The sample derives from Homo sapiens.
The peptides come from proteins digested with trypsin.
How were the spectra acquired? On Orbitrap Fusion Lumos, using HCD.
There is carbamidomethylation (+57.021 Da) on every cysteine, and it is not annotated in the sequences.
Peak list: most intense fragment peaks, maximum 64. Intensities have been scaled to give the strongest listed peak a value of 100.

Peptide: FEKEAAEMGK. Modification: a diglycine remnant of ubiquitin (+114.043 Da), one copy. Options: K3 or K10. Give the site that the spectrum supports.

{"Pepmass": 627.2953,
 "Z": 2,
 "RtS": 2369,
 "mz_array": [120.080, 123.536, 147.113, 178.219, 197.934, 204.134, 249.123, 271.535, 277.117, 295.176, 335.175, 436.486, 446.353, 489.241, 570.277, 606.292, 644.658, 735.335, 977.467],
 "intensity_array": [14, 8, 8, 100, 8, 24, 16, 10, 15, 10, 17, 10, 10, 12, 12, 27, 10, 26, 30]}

The answer is K3, corresponding to FEK[+114.0429]EAAEMGK. There is a fit between y2 at 204.134, y6 at 606.292 and y7 at 735.335 and K3, and none between y2 at 204.134, y6 at 606.292 and y7 at 735.335 and K10.

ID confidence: 99%
Peak annotations:
ion	m/z
y1 +K	147.113
y2 +G	204.134
y3 +M	335.175
y6 +AAE	606.292
y7 +E	735.335
y8 +K[+114.0429]	977.467
y8^2	489.241
b2 +FE	277.117
a2	249.123
Imm-F	120.080